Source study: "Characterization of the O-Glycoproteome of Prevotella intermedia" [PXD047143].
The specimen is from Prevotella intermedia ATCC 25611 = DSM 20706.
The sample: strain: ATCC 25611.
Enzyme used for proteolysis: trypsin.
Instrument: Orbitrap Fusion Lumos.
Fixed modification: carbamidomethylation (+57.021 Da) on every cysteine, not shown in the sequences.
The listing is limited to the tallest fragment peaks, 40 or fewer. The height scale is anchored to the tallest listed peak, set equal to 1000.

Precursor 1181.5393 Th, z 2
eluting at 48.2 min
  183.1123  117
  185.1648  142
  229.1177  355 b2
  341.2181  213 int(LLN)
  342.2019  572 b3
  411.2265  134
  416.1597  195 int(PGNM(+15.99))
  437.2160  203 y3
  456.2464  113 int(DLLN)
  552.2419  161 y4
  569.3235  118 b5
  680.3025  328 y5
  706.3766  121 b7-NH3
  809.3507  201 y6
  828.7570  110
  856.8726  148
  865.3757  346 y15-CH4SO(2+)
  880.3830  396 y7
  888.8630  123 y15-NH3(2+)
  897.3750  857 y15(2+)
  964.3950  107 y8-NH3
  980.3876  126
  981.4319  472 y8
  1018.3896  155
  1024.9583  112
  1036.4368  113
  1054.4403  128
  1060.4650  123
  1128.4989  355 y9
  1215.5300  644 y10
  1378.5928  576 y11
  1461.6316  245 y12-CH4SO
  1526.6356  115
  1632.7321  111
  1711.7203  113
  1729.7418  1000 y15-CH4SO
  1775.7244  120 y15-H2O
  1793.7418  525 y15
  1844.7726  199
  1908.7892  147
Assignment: IDLLNPGNM(+15.99)YSFTAEQDM(+31.99)VR [medium, 70%]; else IDLLNP(+15.99)GNMYSFTAEQDM(+31.99)VR [very low, 20%]
The doubt is over which residue is modified.